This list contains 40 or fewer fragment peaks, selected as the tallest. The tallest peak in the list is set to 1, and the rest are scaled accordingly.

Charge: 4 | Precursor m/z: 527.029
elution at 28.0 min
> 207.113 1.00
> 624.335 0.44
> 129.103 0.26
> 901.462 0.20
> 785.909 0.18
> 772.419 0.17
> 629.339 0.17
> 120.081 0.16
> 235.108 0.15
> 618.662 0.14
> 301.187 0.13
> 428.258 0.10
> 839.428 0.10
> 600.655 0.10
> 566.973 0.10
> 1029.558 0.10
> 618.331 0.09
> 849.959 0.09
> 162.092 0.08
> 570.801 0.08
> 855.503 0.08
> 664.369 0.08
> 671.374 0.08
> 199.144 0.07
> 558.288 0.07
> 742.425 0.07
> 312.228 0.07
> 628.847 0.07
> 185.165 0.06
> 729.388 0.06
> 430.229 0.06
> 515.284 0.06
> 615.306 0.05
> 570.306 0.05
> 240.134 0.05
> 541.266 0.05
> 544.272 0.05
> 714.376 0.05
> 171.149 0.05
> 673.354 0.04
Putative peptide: SFATKNEAVQKETLQEGPK
P(correct): 0.99
Lower-ranked matches: none found
Modifications: none
Source protein: DNA excision repair protein ERCC-6-like (ERCC6L, Q2NKX8)
Residues: 835-853
Residues whose order the peaks leave open: N6-E7, V9-Q10, G17-K19
Identified fragments:
> 207.113 1.00 = a2
> 624.335 0.44 = y17^3
> 129.103 0.26 = y1-H2O
> 901.462 0.20 = y8
> 785.909 0.18 = y14^2
> 772.419 0.17 = y7
> 629.339 0.17 = unassigned
> 120.081 0.16 = Imm-F
> 235.108 0.15 = b2
> 618.662 0.14 = unassigned
> 301.187 0.13 = y3
> 428.258 0.10 = unassigned
> 839.428 0.10 = unassigned
> 600.655 0.10 = y16^3
> 566.973 0.10 = y15^3
> 1029.558 0.10 = y9
> 618.331 0.09 = unassigned
> 849.959 0.09 = y15^2
> 162.092 0.08 = unassigned
> 570.801 0.08 = y10-NH3^2
> 855.503 0.08 = unassigned
> 664.369 0.08 = y12^2
> 671.374 0.08 = y6
> 199.144 0.07 = unassigned
> 558.288 0.07 = y5
> 742.425 0.07 = unassigned
> 312.228 0.07 = unassigned
> 628.847 0.07 = y11^2
> 185.165 0.06 = unassigned
> 729.388 0.06 = unassigned
> 430.229 0.06 = y4
> 515.284 0.06 = y9^2
> 615.306 0.05 = unassigned
> 570.306 0.05 = y10-H2O^2
> 240.134 0.05 = unassigned
> 541.266 0.05 = y5-NH3
> 544.272 0.05 = unassigned
> 714.376 0.05 = unassigned
> 171.149 0.05 = unassigned
> 673.354 0.04 = y18^3

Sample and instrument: Sample source (organism): Homo sapiens. Digestion protease: trypsin. Fragmentation mode: HCD.